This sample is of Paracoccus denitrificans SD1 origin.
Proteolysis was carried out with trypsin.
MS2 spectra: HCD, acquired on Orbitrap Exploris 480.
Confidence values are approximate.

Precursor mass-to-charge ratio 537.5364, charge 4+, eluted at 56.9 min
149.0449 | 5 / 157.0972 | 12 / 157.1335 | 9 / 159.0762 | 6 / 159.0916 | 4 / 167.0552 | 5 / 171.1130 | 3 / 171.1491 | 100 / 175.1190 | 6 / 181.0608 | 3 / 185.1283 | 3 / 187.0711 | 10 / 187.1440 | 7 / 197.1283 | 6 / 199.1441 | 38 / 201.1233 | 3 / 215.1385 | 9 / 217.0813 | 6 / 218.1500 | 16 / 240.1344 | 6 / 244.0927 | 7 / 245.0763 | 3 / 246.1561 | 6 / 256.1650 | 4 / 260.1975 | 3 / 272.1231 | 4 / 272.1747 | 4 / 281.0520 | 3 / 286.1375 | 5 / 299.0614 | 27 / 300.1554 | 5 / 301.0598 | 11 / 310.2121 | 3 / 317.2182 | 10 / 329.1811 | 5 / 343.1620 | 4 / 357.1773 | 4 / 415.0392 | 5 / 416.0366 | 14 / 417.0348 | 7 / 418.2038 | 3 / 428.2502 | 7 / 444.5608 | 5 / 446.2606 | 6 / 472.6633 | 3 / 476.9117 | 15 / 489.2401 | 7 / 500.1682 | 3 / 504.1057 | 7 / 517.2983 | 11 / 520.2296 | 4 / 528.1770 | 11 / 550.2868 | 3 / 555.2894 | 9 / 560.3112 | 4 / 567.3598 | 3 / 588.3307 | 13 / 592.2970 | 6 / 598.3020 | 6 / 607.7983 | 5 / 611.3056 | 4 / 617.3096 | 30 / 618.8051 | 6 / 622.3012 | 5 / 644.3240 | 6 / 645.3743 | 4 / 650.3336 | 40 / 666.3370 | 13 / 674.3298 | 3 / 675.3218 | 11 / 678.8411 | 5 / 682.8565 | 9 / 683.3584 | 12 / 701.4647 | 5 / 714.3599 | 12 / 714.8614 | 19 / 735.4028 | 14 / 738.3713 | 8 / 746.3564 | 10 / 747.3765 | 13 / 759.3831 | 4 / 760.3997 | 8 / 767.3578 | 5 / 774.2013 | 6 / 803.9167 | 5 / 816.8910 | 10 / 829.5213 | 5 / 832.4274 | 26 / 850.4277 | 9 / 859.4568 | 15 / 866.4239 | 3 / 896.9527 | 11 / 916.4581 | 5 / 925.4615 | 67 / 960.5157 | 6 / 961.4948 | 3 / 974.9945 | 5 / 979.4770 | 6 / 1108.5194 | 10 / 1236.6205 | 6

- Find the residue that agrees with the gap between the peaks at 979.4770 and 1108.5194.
  The gap equals 129.0424 and corresponds to glutamate (E), which has a residue mass of 129.0426.

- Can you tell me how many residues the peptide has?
  It has 20 residues.

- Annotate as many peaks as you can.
  218.1500 is y2; 317.2182 is y3; 446.2606 is y4; 517.2983 is y5; 588.3307 is y6; 735.4028 is y7; 850.4277 is y8; 979.4770 is y9; 1108.5194 is y10; 1236.6205 is y11; 618.8051 is y11^2; 682.8565 is y12^2; 747.3765 is y13^2; 803.9167 is y14^2; 832.4274 is y15^2; 555.2894 is y15^3; 896.9527 is y16^2; 598.3020 is y16^3; 925.4615 is y17^2; 617.3096 is y17^3; 974.9945 is y18^2; 650.3336 is y18^3; 683.3584 is y19^3; 199.1441 is b2; 201.1233 is y2-17; 428.2502 is y4-18; 738.3713 is y13-18^2; 916.4581 is y17-18^2; 171.1491 is a2; 157.0972 is internal VG; 159.0762 is internal GE-28; 171.1130 is internal GI; 187.0711 is internal GE; 217.0813 is internal ED-28; 244.0927 is internal GEG; 245.0763 is internal ED; 256.1650 is internal VVG; 272.1231 is internal AAE; 286.1375 is internal VGE; 300.1554 is internal EGI; 343.1620 is internal VGEG; 357.1773 is internal GEGI

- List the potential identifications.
  * VVVGEGIEKKEEDFAAEVAK (confidence 99%)